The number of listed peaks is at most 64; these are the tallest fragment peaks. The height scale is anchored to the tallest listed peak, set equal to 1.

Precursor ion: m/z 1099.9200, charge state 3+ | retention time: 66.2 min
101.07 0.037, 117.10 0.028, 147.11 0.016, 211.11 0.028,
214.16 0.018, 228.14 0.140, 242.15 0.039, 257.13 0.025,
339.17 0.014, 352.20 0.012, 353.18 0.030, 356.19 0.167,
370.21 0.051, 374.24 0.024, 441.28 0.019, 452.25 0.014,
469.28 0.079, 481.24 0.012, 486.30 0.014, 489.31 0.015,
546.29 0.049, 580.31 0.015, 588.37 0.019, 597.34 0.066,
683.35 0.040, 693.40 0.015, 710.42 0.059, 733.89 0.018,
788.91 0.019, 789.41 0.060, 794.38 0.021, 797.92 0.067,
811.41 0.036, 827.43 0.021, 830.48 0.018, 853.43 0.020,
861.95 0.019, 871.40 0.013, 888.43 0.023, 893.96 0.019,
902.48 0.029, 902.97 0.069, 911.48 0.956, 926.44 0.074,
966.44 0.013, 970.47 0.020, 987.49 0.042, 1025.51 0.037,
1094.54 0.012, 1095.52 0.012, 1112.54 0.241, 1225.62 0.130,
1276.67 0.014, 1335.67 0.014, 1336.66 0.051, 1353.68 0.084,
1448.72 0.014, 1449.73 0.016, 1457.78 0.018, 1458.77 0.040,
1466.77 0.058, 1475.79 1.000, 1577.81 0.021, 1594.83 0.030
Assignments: y1 +K at 147.11; y3 +NL at 374.24; y5 +GD at 546.29; y6 +H at 683.35; y7 +Q at 811.41; y8 +D at 926.44; y9 +V at 1025.51; y10 +S at 1112.54; y11 +I at 1225.62; y12 +Q at 1353.68; y13 +L at 1466.77; y13 2+ at 733.89; y14 +Q at 1594.83; y14 2+ at 797.92; y15 2+ +Q at 861.95; y16 2+ +V at 911.48; y7-NH3 at 794.38; y10-NH3 at 1095.52; y12-H2O at 1335.67; y12-NH3 at 1336.66; y13-NH3 at 1449.73; y14-NH3 at 1577.81; y14-H2O 2+ at 788.91; y14-NH3 2+ at 789.41; y15-NH3 2+ at 853.43; y16-H2O 2+ at 902.48; y16-NH3 2+ at 902.97; b13-H2O at 1458.77; int QL-CO at 214.16; int VQ at 228.14; int QL at 242.15; int QQ at 257.13; int VQQ at 356.19; int QQL at 370.21; int VQQL at 469.28; immonium Q at 101.07
Interpretation: RSKAEAEALYQTKVQQLQISVDQHGDNLK (very strong, 99%)
Error: +8.1 ppm
Protein: Keratin, type II cytoskeletal 4 (KRT4, P19013)
Organism: Homo sapiens
Precursor neutral mass: 3296.738 Da
Order not shown by the fragments: R1-K13, G25-D26, N27-L28

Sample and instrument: Material from Homo sapiens was analysed. Ions fragmented via HCD.